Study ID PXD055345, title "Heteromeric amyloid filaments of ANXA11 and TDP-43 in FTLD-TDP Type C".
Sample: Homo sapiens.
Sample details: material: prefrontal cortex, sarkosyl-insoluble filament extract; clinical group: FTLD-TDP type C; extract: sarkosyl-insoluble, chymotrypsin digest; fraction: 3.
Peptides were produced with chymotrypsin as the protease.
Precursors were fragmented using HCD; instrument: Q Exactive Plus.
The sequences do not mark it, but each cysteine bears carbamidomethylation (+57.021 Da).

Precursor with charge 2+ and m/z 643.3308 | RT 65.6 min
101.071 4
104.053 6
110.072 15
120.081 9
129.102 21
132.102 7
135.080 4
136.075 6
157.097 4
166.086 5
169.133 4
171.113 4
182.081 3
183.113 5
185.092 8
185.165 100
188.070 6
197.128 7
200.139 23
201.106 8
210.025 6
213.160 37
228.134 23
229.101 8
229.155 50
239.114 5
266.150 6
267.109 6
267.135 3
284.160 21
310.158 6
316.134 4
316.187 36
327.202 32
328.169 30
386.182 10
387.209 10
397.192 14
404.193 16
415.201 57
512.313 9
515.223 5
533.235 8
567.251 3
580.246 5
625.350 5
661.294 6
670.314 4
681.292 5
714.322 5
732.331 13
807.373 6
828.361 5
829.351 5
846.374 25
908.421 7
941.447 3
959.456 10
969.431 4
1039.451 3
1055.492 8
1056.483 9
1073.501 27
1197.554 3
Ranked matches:
1. VINLNAQEHTF 99%
Modified residues: none
Calculated mass: 1284.6463 Da
Precursor error: +0.6 ppm
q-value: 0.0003
From protein: Protein bassoon (BSN, Q9UPA5)
Location: 1715-1725
Protein's organism: Homo sapiens
Stretches of unproven order: V1-I2
Labelled peaks:
  166.086 y1+
  267.135 y2+
  404.193 y3+
  533.235 y4+
  661.294 y5+
  732.331 y6+
  846.374 y7+
  959.456 y8+
  1073.501 y9+
  213.160 b2+
  327.202 b3+
  386.182 y3-H2O+
  515.223 y4-H2O+
  714.322 y6-H2O+
  828.361 y7-H2O+
  829.351 y7-NH3+
  941.447 y8-H2O+
  1055.492 y9-H2O+
  1056.483 y9-NH3+
  185.165 a2+
  200.139 internal-IN-CO
  228.134 internal-IN
  239.114 internal-HT
  267.109 internal-EH
  101.071 immonium Q
  110.072 immonium H
  120.081 immonium F